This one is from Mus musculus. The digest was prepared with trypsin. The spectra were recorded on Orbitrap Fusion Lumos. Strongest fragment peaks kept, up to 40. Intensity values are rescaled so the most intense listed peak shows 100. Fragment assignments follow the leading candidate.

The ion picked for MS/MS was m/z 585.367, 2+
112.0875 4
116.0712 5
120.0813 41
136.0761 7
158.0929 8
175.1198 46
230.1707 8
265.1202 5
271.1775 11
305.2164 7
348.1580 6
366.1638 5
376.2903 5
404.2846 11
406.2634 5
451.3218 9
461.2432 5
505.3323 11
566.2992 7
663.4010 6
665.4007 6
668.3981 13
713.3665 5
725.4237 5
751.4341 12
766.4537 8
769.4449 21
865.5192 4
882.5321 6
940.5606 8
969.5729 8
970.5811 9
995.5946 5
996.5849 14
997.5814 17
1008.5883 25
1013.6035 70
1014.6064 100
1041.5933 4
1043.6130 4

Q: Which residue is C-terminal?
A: Residue: arginine (R).

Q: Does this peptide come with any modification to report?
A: Reportable modification: yes; a TMTpro tag on the N-terminus.

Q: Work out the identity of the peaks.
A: [(175.1198, "y1 +R"), (665.4007, "y5"), (766.4537, "y6 +T"), (404.2846, "b1 +[TMTpro]-V"), (505.3323, "b2 +T"), (668.3981, "b3 +Y"), (769.4449, "b4 +T"), (882.5321, "b5 +L"), (158.0929, "y1-NH3"), (271.1775, "y2-NH3"), (751.4341, "b4-H2O"), (376.2903, "a1"), (112.0875, "imm R-NH3"), (136.0761, "imm Y"), (305.2164, "whole tag")]

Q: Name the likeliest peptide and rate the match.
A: [TMTpro]-VTYTLLR
Conf.: 0.99